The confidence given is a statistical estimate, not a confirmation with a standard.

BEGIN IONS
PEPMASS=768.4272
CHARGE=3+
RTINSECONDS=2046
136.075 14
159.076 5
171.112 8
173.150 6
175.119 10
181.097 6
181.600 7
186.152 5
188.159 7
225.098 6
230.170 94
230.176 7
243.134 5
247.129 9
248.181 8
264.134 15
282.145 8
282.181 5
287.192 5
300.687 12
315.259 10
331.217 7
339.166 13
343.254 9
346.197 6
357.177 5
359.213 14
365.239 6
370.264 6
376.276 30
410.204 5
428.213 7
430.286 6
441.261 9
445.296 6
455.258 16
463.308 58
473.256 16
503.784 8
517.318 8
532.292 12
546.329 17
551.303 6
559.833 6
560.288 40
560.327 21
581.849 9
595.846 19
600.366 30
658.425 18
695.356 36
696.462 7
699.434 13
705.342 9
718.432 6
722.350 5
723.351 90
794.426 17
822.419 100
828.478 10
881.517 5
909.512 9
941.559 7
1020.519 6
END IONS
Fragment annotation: y1 +K(tmt) = 376.276; y2 +S = 463.308; y3 +H = 600.366; y3^2 = 300.687; y4 +V = 699.434; y5 +E = 828.478; y6 +I = 941.559; b1 +(tmt)-E = 359.213; b2 +N = 473.256; b3 +S = 560.288; b4 +Y = 723.351; b5 +V = 822.419; b7 +PT = 1020.519; y2-H2O = 445.296; b4-H2O = 705.342; a1 = 331.217; a3 = 532.292; a4 = 695.356; a5 = 794.426; int TG = 159.076; int HS = 225.098; int IE = 243.134; int PTTG = 357.177; int PTTGA = 428.213; imm Y = 136.075; intact tag = 230.170
Candidate peptides:
* (tmt)-ENSYVPTTGAIIEVHSK(tmt) [99%]
Monoisotopic mass: 2302.2575 Da
Intensity explained: 66%
Bond coverage: 12 of 16
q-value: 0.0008

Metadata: The sample material stems from Rattus norvegicus. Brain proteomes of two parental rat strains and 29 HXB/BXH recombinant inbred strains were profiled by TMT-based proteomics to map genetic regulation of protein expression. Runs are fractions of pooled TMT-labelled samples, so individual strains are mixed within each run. Protease used: trypsin. Note that the data were acquired on Orbitrap Fusion with HCD fragmentation.